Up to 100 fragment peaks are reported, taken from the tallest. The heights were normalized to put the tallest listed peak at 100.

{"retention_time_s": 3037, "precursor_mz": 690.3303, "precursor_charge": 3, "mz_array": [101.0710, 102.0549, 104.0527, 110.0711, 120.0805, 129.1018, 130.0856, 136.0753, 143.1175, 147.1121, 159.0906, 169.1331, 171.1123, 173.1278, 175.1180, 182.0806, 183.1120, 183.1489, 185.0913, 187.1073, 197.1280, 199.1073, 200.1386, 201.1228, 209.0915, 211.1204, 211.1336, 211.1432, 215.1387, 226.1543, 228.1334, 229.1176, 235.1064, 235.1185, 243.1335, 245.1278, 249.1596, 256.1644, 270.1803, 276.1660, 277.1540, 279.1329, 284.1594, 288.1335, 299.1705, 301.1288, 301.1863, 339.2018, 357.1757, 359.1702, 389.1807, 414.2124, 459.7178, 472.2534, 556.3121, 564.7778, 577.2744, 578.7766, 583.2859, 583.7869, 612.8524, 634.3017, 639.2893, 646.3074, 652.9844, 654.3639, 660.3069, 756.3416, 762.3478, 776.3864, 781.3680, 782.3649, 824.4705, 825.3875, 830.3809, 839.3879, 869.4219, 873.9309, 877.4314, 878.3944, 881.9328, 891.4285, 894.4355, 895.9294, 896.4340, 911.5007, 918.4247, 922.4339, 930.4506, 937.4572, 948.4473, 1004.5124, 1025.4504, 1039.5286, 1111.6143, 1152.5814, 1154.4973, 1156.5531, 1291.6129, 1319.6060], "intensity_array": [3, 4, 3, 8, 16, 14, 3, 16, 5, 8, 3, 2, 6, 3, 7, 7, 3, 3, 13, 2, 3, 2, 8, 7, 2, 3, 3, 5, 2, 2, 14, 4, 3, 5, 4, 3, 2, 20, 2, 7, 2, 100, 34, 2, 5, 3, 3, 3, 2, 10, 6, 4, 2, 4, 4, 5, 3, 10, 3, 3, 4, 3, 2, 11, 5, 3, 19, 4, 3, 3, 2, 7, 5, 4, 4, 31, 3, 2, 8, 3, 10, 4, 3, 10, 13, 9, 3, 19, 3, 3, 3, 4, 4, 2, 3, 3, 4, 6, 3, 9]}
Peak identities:
mz,ion
182.0806,y1
279.1329,y2
229.1176,b2
922.4339,b8
1156.5531,b10
578.7766,b10²⁺
1319.6060,b11
660.3069,b11²⁺
782.3649,b13²⁺
839.3879,b14²⁺
895.9294,b15²⁺
634.3017,y10-NH3²⁺
830.3809,b14-H2O²⁺
102.0549,a1
201.1228,a2
894.4355,a8
1291.6129,a11
183.1489,internal-IP-CO
200.1386,internal-NI-CO
211.1432,internal-IP
228.1334,internal-NI
235.1185,internal-HP
245.1278,internal-PF
301.1288,internal-HY
359.1702,internal-PFN
472.2534,internal-PFNI
756.3416,internal-PHYPFN
110.0711,imm H
120.0805,imm F
136.0753,imm Y
896.4340,b15²⁺ iso1
Suggested sequence: EVVRDEGHPHYPFNIPY - good
Calculated mass: 2067.9803 Da
Precursor mass error: -5.4 ppm
Backbone bonds with an ion: 8 of 16
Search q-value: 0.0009
Source protein: alcohol dehydrogenase (NADP(+)) (LOC116290956, A0A6P8HG52)
Measured neutral mass: 2067.969 Da
Order taken from the database: E1-V2, V3-H8, P9-H10, P12-F13

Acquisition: Derived from Actinia fragacea. Experimental condition: material: nematocysts; extract: SDT buffer protein extract, trypsin digest. Digestion was done with trypsin. Data acquired on Q Exactive HF.